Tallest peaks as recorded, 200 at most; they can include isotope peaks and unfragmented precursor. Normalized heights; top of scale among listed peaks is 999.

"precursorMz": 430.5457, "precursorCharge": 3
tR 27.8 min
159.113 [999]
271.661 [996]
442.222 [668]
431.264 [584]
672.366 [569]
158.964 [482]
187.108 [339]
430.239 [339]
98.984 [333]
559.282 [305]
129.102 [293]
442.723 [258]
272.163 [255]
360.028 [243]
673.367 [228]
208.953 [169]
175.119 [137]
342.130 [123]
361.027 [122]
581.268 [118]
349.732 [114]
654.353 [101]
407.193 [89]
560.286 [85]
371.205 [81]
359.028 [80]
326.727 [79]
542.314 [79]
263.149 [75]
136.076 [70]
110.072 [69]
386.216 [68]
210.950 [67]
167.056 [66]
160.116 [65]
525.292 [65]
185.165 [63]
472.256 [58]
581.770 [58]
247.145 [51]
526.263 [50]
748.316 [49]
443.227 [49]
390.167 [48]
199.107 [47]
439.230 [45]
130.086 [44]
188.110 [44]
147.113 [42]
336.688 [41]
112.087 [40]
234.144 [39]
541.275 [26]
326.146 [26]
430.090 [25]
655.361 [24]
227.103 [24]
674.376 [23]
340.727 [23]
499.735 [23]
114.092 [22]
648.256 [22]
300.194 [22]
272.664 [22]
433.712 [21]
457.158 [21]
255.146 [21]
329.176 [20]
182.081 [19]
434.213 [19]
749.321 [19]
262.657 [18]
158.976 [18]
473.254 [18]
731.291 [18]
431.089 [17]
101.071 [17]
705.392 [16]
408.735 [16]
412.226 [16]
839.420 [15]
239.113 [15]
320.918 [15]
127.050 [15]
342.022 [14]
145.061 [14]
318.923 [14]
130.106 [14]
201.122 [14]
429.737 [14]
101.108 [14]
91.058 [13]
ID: KYDPEDPNRR
Match confidence: almost certain
Alternatives: -
Modified residues: none | Molecular formula: C54H84N18O19 | Calculated monoisotopic mass: 1288.6160 Da | Matched intensity: 32% | Bonds covered: 6 of 9 | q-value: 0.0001 | From protein: Nucleolar GTP-binding protein 1 (NOG1, Q02892) | Residues: 387-396 | Order taken from the database: P4-E5, P7-R9
Peak assignments: 271.661 y4(2+), 442.222 y7(2+), 442.723 y7(2+) 13C, 272.163 y4(2+) 13C, 175.119 y1, 342.130 int. DPE, 581.268 y9(2+), 407.193 b3, 542.314 y4, 263.149 y4-NH3(2+), 136.076 Y immonium, 525.292 y4-NH3, 581.770 y9(2+) 13C, 748.316 b6, 443.227 y7(2+) 13C2, 390.167 b3-NH3, 112.087 R-NH3 immonium, 499.735 y8(2+), 272.664 y4(2+) 13C2, 433.712 y7-NH3(2+), 457.158 int. DPED, 329.176 y5(2+), 434.213 y7-NH3(2+) 13C, 749.321 b6 13C, 731.291 b6-NH3, 101.108 a1

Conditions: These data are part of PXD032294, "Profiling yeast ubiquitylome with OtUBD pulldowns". Organism: Saccharomyces cerevisiae. Sample details: material: whole cell lysate, affinity pulldown eluate; medium: YPD; time: mid-exponential phase. The protease here was trypsin. The instrument in this experiment was Q Exactive.